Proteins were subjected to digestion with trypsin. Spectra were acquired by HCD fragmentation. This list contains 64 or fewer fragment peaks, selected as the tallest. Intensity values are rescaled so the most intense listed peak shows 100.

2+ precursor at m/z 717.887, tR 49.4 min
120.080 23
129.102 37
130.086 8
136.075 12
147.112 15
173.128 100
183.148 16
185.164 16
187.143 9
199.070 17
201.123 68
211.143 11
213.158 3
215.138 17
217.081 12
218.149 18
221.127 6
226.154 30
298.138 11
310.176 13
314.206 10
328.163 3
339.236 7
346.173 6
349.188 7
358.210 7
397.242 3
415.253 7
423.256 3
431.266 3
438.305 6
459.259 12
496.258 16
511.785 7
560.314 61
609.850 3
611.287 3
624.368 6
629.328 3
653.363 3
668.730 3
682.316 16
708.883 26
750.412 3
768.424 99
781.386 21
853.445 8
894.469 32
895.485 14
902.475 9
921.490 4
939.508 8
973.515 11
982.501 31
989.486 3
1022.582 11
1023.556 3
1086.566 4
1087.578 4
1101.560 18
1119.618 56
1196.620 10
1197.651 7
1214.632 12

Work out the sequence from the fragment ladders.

With a charge of 2+, the precursor at m/z 717.887 amounts to 1433.759 Da as a neutral molecule.

y ions read from the C-terminal end; the starting point is water plus a proton (19.018):
y1 147.112: +128.094 = K
y2 218.149: +71.037 = A
y3 349.188: +131.039 = M
y4 496.258: +147.070 = F
y5 611.287: +115.029 = D
y6 682.316: +71.029 = A
y7 781.386: +99.070 = V
y8 894.469: +113.083 = L/I
y9 1022.582: +128.113 = K
y10 1119.618: +97.036 = P
Last y ion to whole peptide (MH+): 315.15 = a gap, not read here

b fragments, read from the N-terminus, starting with one proton (1.007):
b2 217.081: +216.074 = tentatively D + T, or E + S, order unknown
b? 939.508: +722.427 = a gap, not read here
b? 1086.566: +147.058 = F
Interval from the last b ion to the full peptide (MH+ less H2O): 330.19 = a gap, not read here

Given the precursor mass, the b ion at 217.081 and the y ion at 1119.618 break bonds that are 99.08 apart: V

Partial sequence: [216.074 Da]VPKLVADFMAK. Read L as L or I.

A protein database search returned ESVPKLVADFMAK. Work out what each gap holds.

- ES: calculated 216.075, observed 216.074
Whole peptide: calculated 1433.759 Da, measured 1433.759.

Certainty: confident
Peak annotations: imm(F) at 120.080, y1-H2O at 129.102, y1-NH3 at 130.086, y1 at 147.112, int. LV-CO at 185.164, b2-H2O at 199.070, y2-NH3 at 201.123, int. LV at 213.158, b2 at 217.081, y2 at 218.149, int. PK at 226.154, b3-H2O at 298.138, int. PKL at 339.236, y3 at 349.188, int. VPKL at 438.305, y4 at 496.258, y9^2 at 511.785, y10^2 at 560.314, y11^2 at 609.850, y5 at 611.287, int. PKLVAD at 624.368, y12^2 at 653.363, y6 at 682.316, parent-H2O^2 at 708.883, y7 at 781.386, y8 at 894.469, b9-H2O at 921.490, b9 at 939.508, y9 at 1022.582, b10 at 1086.566, b10 isotope at 1087.578, y10 at 1119.618